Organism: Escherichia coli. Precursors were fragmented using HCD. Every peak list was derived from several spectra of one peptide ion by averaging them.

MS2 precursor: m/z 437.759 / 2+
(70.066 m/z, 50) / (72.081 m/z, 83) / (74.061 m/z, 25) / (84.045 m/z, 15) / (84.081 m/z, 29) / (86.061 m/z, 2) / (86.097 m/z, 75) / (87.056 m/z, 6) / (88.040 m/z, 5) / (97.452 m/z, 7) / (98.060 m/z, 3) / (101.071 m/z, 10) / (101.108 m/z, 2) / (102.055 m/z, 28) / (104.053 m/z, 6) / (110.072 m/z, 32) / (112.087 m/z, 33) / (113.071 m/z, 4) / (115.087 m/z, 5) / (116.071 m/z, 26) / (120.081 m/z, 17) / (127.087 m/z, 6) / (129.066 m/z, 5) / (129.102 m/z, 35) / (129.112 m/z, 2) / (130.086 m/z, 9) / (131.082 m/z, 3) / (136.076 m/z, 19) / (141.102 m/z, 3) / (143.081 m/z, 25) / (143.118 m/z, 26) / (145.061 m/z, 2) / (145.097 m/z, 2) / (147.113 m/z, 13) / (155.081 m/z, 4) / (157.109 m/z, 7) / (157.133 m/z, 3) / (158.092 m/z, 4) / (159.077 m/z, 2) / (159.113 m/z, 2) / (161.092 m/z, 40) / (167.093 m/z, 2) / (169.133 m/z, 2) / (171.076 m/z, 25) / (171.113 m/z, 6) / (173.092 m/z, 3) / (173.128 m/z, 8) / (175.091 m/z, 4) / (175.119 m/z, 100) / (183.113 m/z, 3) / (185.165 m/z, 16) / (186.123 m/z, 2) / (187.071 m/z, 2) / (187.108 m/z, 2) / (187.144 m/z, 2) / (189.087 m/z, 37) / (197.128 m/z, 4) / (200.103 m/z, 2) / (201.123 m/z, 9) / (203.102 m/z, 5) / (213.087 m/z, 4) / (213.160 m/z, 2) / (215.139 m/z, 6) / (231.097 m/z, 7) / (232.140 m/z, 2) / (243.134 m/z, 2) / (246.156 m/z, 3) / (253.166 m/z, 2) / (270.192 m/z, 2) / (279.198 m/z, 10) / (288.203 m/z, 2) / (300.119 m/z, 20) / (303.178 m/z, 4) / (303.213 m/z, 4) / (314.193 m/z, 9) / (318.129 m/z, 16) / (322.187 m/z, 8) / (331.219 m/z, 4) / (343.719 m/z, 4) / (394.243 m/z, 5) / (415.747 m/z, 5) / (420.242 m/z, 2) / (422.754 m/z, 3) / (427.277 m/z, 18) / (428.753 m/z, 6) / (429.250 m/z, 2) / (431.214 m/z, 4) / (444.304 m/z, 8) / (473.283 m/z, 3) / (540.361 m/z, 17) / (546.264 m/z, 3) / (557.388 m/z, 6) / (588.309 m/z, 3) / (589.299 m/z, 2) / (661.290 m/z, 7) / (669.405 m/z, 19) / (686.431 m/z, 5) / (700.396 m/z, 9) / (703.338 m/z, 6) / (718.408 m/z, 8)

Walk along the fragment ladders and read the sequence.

Precursor m/z = 437.759, charge = 2+, neutral mass = 873.503 Da.

The y-ion series, read from the C-terminus, with a start of 19.018 (water plus a proton):
y1 175.119: +156.101 = R
y2 331.219: +156.100 = R
y3 444.304: +113.085 = L/I
y4 557.388: +113.084 = L/I
y5 686.431: +129.043 = E
What remains between the final y ion and the whole peptide (MH+)? 188.08 = tentatively G + M, or S + T, order unknown

The b series is read from the N-terminus and starts from a proton (1.007):
b2 189.087: +188.080 = tentatively G + M, or S + T, order unknown
b3 318.129: +129.042 = E
b4 431.214: +113.085 = L/I
b6 700.396: +269.182 = tentatively L/I + R, order unknown
Subtracting water and the last b ion from MH+: 156.10 = R

Result: [gap 188.080]ELLRR, incomplete where a mass is shown. Read L as L or I.

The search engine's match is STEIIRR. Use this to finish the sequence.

188.080 = ST (calculated 188.080)
Calculated mass 873.503 Da; observed 873.503 Da.

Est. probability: 99%
Matched peaks: 74.06 [T immonium]; 84.05 [E-H2O immonium]; 86.10 [L/I immonium]; 102.06 [E immonium]; 112.09 [R-NH3 immonium]; 129.11 [R immonium]; 157.11 [y1-H2O]; 158.09 [y1-NH3]; 161.09 [a2]; 171.08 [b2-H2O]; 175.12 [y1]; 189.09 [b2]; 279.20 [y4²⁺]; 300.12 [b3-H2O]; 314.19 [y2-NH3]; 318.13 [b3]; 331.22 [y2]; 343.72 [y5²⁺]; 394.24 [y6²⁺]; 427.28 [y3-NH3]; 428.75 [precursor-H2O²⁺]; 429.25 [precursor-NH3²⁺]; 431.21 [b4]; 444.30 [y3]; 540.36 [y4-NH3]; 557.39 [y4]; 669.41 [y5-NH3]; 686.43 [y5]; 700.40 [b6]